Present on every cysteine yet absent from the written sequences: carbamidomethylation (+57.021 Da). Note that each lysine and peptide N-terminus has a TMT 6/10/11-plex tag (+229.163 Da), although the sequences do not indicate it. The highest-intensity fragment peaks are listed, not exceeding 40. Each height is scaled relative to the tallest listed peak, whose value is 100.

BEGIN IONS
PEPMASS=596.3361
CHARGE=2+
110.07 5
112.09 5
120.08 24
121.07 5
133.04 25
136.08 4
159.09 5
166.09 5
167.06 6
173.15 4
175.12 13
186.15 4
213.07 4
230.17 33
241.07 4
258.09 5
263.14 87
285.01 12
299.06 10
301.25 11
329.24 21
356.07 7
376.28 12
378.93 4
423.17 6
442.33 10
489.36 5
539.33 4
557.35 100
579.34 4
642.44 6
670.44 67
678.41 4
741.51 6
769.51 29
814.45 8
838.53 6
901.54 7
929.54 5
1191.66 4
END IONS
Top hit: VIDLVCPF (99%)
PTMs: only the fixed ones | Calculated monoisotopic mass: 1190.6572 Da | Intensity explained: 77% | Protein match: ATP synthase subunit beta (atpD, Q0K5M7) | Specificity: one end was not made by the enzyme
Fragment assignments:
120.08: F immonium
133.04: C(cam) immonium
166.09: y1
230.17: intact tag
258.09: internal CP
263.14: y2
301.25: a1
329.24: b1
423.17: y3
442.33: b2
557.35: b3
642.44: a4
670.44: b4
741.51: a5
769.51: b5
901.54: a6
929.54: b6
1191.66: prec

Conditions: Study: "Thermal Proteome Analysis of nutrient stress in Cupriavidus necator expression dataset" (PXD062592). The sample derives from Cupriavidus necator H16. Conditions of this sample: strain: H16; material: cells. Digested with trypsin. The instrument was Q Exactive. These are deconvoluted peaks, so an ion of higher charge, the precursor included, can appear at its 1+ m/z.